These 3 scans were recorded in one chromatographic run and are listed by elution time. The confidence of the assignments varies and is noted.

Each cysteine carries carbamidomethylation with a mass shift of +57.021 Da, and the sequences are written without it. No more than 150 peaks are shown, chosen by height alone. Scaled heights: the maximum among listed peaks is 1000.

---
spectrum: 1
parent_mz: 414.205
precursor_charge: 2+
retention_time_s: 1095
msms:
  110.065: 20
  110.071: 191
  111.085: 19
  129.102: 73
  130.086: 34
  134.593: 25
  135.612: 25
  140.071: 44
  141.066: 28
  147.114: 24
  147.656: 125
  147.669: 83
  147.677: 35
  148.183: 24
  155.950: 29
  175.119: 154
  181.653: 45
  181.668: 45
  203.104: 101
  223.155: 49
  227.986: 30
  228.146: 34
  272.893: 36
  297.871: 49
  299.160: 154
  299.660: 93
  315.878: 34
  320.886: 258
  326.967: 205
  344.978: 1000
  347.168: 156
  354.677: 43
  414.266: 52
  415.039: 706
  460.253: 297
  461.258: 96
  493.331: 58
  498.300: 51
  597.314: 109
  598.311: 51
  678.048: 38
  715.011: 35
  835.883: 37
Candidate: TEHLGDR
How sure: 0.75
Labelled peaks: [(110.071, "imm. H"), (175.119, "y1"), (203.104, "a2"), (299.160, "y5 2+"), (299.660, "y5 2+ iso1"), (347.168, "y3"), (354.677, "y6-H2O 2+"), (460.253, "y4"), (461.258, "y4 iso1"), (597.314, "y5")]

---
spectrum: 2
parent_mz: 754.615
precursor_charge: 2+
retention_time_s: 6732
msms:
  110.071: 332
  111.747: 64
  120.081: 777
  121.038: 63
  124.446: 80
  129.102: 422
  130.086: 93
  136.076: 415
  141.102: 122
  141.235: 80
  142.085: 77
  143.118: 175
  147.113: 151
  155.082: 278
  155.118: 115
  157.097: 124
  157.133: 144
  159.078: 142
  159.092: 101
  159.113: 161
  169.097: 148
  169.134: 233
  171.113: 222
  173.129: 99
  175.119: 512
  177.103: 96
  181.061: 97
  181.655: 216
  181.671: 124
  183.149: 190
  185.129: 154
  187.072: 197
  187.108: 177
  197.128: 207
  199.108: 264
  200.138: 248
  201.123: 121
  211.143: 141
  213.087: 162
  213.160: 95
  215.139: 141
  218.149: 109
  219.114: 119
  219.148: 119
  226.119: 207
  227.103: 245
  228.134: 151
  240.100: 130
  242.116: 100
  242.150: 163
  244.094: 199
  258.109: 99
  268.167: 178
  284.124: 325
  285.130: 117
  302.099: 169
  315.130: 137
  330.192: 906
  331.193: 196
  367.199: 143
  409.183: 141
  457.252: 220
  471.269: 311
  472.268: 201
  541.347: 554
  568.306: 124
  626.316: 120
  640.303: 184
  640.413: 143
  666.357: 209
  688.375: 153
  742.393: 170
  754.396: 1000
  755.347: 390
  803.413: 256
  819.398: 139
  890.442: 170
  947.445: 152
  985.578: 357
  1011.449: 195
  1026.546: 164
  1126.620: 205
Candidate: unassigned

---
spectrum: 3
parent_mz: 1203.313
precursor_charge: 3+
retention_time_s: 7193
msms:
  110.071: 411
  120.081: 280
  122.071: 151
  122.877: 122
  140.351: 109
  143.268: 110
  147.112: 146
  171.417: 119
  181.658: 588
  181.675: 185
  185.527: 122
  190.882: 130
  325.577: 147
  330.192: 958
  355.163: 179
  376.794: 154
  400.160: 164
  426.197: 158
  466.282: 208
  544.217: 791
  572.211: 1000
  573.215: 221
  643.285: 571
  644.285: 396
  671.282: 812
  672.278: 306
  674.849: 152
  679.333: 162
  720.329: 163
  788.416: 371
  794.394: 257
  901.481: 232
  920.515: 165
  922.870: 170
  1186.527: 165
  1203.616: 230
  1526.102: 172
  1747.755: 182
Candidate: unknown

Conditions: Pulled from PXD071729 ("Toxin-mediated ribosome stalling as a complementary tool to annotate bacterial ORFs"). Sample species: Mycobacterium tuberculosis H37Rv. The study uses induction of the ribosome-stalling toxin VapC4 in Mycobacterium tuberculosis to find newly synthesized proteins and help annotate open reading frames. A vapC4 expression plasmid was induced (or not) with anhydrotetracycline in a parental strain and a vapBC4 deletion strain, and nascent proteins were labelled and enriched. Proteolytic enzyme: trypsin. What were the spectra measured on? Orbitrap Eclipse.